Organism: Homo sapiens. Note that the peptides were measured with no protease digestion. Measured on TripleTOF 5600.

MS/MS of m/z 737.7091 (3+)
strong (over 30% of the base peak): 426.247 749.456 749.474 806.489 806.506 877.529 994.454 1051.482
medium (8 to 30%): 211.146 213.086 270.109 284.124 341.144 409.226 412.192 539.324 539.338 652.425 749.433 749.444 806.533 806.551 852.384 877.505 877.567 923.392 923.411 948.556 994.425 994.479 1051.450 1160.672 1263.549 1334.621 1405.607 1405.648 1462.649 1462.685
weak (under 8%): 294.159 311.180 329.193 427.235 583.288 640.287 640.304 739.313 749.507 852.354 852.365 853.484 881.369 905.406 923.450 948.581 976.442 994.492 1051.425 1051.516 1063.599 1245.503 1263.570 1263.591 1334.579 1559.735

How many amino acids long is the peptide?
Number of residues: 24.

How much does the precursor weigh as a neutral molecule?
The expression (m/z − 1.00728) × 3 evaluates to 2210.105 Da.

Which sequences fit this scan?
{"IPEGDAGPDAAGPDAAGPLLPGRP": "high"}

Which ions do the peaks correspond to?
211.146 = b2; 213.086 = internal PD; 270.109 = internal GPD; 284.124 = internal PEG; 329.193 = y3; 341.144 = internal DAGP; 409.226 = y4-NH3; 426.247 = y4; 539.324 = y5; 640.287 = b7; 652.425 = y6; 749.474 = y7; 806.489 = y8; 852.365 = b9; 877.529 = y9; 905.406 = b10-H2O; 923.411 = b10; 948.556 = y10; 976.442 = b11-H2O; 994.454 = b11; 1051.482 = b12; 1063.599 = y11; 1263.549 = b14; 1334.579 = b15; 1405.607 = b16; 1462.649 = b17

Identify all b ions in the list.
b2, b7, b9, b10, b11, b12, b14, b15, b16 and b17.

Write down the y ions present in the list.
y3, y4, y5, y6, y7, y8, y9, y10 and y11.

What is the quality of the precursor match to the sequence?
Referenced to the computed m/z of 737.7062, the error is +3.9 ppm.

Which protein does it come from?
Carboxypeptidase D (CPD, O75976), residues 107 to 130.